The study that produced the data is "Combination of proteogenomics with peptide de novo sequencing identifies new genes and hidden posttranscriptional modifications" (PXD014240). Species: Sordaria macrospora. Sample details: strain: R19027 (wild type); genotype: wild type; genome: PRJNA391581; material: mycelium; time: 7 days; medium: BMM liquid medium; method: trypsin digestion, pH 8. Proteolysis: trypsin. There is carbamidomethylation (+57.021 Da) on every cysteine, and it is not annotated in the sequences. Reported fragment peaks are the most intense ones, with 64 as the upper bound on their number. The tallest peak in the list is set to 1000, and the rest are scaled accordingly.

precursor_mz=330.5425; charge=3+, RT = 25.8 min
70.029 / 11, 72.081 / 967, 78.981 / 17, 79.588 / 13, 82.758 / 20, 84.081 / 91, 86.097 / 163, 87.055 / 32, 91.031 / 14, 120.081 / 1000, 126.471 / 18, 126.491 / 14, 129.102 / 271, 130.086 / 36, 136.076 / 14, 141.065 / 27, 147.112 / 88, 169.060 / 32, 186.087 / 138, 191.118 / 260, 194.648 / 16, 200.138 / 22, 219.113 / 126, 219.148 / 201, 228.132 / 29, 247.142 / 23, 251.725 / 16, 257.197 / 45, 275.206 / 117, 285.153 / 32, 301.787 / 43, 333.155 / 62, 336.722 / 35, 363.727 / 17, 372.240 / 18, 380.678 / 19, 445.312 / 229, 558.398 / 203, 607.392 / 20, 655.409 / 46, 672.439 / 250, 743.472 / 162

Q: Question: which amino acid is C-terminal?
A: K (lysine).

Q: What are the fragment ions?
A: 147.112 is y1 | 275.206 is y2 | 194.648 is y3²⁺ | 445.312 is y4 | 558.398 is y5 | 672.439 is y6 | 336.722 is y6²⁺ | 743.472 is y7 | 372.240 is y7²⁺ | 247.142 is b2 | 129.102 is y1-H2O | 130.086 is y1-NH3 | 257.197 is y2-H2O | 655.409 is y6-NH3 | 363.727 is y7-NH3²⁺ | 219.148 is a2 | 186.087 is AN internal | 191.118 is FA-CO internal | 200.138 is NL-CO internal | 219.113 is FA internal | 228.132 is NL internal | 285.153 is NLG internal | 333.155 is FAN internal | 72.081 is imm. V | 84.081 is imm. K-NH3 | 86.097 is imm. L/I | 87.055 is imm. N | 120.081 is imm. F

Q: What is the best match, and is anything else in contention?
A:
#1 VFANLGLKK (very high, 99%)

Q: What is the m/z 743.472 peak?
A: The ion observed at m/z 743.472 is y7. It represents the last 7 residues (ANLGLKK), charge 1+.

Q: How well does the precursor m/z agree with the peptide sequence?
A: That is an error of -1.3 ppm, since the calculated m/z is 330.5429.

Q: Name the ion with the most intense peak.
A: It is imm. F at m/z 120.081: the immonium ion of phenylalanine.